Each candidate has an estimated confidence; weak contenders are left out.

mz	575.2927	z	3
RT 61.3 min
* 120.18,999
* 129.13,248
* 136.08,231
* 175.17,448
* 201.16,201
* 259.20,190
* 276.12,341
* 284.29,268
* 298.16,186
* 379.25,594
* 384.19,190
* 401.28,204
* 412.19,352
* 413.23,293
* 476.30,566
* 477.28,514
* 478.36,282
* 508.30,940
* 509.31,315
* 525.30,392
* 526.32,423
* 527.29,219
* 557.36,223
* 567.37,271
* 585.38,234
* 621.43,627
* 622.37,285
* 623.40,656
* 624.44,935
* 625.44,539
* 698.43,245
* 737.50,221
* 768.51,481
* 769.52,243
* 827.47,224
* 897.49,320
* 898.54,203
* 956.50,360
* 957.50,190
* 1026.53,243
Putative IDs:
  [+57.0215]-KTNPSLEEFIEGFR | about even
Precursor neutral mass: 1722.856 Da
Annotation:
| m/z | ion |
|---|---|
| 175.17 | y1 |
| 379.25 | y3 |
| 508.30 | y4 |
| 621.43 | y5 |
| 768.51 | y6 |
| 897.49 | y7 |
| 1026.53 | y8 |
| 401.28 | b3 |
| 201.16 | b3 2+ |
| 585.38 | b5 |
| 698.43 | b6 |
| 827.47 | b7 |
| 956.50 | b8 |
| 384.19 | b3-NH3 |
| 567.37 | b5-H2O |
| 259.20 | a2 |
| 557.36 | a5 |
| 120.18 | Imm-F |
| 509.31 | y4 M+1 |
| 622.37 | y5 M+1 |
| 769.52 | y6 M+1 |
| 898.54 | y7 M+1 |
| 957.50 | b8 M+1 |

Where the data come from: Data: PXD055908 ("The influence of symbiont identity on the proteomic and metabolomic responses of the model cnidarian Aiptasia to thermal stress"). The sample material stems from Exaiptasia diaphana. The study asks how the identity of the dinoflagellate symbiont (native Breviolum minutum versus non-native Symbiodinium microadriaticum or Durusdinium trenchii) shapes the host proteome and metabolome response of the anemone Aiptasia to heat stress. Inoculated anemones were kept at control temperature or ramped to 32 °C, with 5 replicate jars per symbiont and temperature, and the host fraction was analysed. Conditions of this sample: material: host tissue fraction (symbionts removed). Proteolysis: trypsin. Setup: Orbitrap Fusion Lumos, HCD. Fragment masses are of low resolution, good to about 0.5 m/z.